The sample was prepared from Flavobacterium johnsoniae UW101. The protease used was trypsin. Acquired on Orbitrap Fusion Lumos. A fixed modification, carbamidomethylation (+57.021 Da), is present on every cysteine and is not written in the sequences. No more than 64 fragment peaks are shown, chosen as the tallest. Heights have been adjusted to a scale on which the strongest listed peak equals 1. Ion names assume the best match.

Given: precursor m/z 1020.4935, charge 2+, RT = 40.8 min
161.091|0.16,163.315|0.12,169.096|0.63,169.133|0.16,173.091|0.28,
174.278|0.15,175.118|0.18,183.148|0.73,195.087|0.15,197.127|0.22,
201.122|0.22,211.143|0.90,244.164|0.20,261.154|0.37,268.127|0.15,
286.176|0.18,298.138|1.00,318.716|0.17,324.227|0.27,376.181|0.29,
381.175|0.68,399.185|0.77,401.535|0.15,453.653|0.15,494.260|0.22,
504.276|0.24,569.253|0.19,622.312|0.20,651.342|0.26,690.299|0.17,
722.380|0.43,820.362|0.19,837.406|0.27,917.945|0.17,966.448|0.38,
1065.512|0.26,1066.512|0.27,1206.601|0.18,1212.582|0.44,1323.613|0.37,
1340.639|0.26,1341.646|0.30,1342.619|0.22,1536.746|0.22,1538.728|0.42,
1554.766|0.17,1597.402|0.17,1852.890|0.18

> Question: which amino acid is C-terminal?
Lysine (K)

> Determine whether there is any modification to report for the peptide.
No modification to report.

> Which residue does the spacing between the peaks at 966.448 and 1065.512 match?
The difference is 99.064, which corresponds to valine (V), residue mass 99.068.

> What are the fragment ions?
298.138: PAE internal, 399.185: TPAE internal, 1212.582: y10+, 722.380: y6+, 966.448: y8+, 1323.613: y11-NH3+, 261.154: y2+, 1341.646: y11+ 13C, 376.181: y3+, 1066.512: y9+ 13C, 837.406: y7+, 1065.512: y9+, 1340.639: y11+, 651.342: y5+, 504.276: y4+, 569.253: b6-H2O+, 1554.766: y13+, 917.945: y16-NH3++, 161.091: a2+, 268.127: b3-H2O+

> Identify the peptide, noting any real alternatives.
STPAETIQFVEDAFKDNK [0.99]